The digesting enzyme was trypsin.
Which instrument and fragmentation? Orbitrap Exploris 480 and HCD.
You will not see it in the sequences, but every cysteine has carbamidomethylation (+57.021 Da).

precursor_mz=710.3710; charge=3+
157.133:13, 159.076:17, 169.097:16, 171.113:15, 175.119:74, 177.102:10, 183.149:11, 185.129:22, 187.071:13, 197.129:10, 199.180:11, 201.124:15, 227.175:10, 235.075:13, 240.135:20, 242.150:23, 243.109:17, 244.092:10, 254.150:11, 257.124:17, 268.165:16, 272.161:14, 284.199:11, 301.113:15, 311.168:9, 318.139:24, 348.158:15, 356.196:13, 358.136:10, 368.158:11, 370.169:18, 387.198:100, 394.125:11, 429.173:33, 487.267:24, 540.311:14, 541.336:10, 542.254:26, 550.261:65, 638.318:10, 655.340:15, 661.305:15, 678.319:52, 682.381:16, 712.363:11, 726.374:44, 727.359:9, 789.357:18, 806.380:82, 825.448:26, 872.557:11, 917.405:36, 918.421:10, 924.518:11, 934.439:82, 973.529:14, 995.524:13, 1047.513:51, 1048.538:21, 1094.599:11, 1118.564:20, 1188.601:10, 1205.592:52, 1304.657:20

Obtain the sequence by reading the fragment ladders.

For precursor m/z 710.3710 and charge 3+: neutral mass 2128.091 Da.

y series, read from the C-terminus, starting from water plus a proton (19.018):
y1 175.119: +156.101 = R
y3 387.198: +212.079 = a gap consistent with D + P
y4 550.261: +163.063 = Y
y5 678.319: +128.058 = Q
y6 806.380: +128.061 = Q
y7 934.439: +128.059 = Q
y8 1047.513: +113.074 = L/I
y9 1118.564: +71.051 = A
y10 1205.592: +87.028 = S
y11 1304.657: +99.065 = V
Taking the last y ion from MH+ leaves 824.44 = a stretch of undetermined residues

b series from the N-terminal end, starting value H+ (1.007):
b 187.071: +186.064 = a gap consistent with W, or A + D, or E + G
b 301.113: +114.042 = N
b 429.173: +128.060 = Q
b 542.254: +113.081 = L/I
b 655.340: +113.086 = L/I
b 726.374: +71.034 = A
b 825.448: +99.074 = V
b 924.518: +99.070 = V

Putting the steps together: (186.064 Da)NQLLAVVSALQQQY(212.079 Da)R. This is not a full sequence. Mass does not tell L from I, so L stands for either.

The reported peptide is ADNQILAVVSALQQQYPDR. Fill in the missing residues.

Gap 186.064 -> AD (186.064)
Gap 212.079 -> PD (212.080)
Calculated mass 2128.091 Da; observed 2128.091 Da.

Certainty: 99%
Peak assignments: {"175.119": "y1", "387.198": "y3", "550.261": "y4", "678.319": "y5", "806.380": "y6", "934.439": "y7", "1047.513": "y8", "1118.564": "y9", "1205.592": "y10", "1304.657": "y11", "187.071": "b2", "301.113": "b3", "429.173": "b4", "542.254": "b5", "655.340": "b6", "726.374": "b7", "825.448": "b8", "924.518": "b9", "370.169": "y3-NH3", "789.357": "y6-NH3", "917.405": "y7-NH3", "638.318": "b6-NH3", "159.076": "a2", "157.133": "internal-LA-CO", "171.113": "internal-AV", "185.129": "internal-LA", "199.180": "internal-IL-CO", "227.175": "internal-IL", "242.150": "internal-QI", "243.109": "internal-NQ", "254.150": "internal-SAL-H2O", "257.124": "internal-QQ", "272.161": "internal-SAL", "356.196": "internal-NQI", "358.136": "internal-DNQ"}